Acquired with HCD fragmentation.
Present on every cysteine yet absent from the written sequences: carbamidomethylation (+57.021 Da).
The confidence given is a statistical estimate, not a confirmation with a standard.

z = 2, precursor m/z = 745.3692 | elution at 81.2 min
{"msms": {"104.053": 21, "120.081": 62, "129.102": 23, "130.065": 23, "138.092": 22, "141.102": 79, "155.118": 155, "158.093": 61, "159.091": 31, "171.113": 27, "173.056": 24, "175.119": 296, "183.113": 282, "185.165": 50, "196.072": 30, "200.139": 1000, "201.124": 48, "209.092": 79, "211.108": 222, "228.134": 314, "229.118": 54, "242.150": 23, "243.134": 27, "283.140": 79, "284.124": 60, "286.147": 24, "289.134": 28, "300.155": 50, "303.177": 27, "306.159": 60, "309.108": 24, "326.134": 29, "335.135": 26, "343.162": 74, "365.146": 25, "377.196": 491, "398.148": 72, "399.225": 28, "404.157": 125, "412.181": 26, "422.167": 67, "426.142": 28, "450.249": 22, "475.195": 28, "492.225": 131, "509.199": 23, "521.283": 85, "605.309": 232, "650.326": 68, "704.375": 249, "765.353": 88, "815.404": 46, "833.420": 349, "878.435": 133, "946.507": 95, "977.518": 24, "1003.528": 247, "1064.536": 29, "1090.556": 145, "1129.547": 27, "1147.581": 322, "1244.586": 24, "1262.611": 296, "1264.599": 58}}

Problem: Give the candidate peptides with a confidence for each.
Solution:
* NLDGSGLEVIDAMR (confidence 99%)

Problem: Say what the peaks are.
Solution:
* 175.119 = y1+
* 306.159 = y2+
* 377.196 = y3+
* 492.225 = y4+
* 605.309 = y5+
* 704.375 = y6+
* 833.420 = y7+
* 946.507 = y8+
* 1003.528 = y9+
* 1090.556 = y10+
* 1147.581 = y11+
* 1262.611 = y12+
* 228.134 = b2+
* 343.162 = b3+
* 158.093 = y1-NH3+
* 289.134 = y2-NH3+
* 475.195 = y4-NH3+
* 815.404 = y7-H2O+
* 1244.586 = y12-H2O+
* 211.108 = b2-NH3+
* 326.134 = b3-NH3+
* 200.139 = a2+
* 171.113 = internal GL
* 173.056 = internal DG
* 201.124 = internal LD-CO
* 229.118 = internal LD
* 243.134 = internal LE
* 300.155 = internal GLE
* 399.225 = internal GLEV
* 104.053 = imm(M)

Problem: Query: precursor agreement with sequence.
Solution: By calculation the m/z is 745.3694, which means an error of -0.3 ppm.

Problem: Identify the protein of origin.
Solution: Prolow-density lipoprotein receptor-related protein 1 (LRP1, Q07954), residues 1770 to 1783.

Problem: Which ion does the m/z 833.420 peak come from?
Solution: m/z 833.420: y7+, the last 7 residues (EVIDAMR), charge 1+.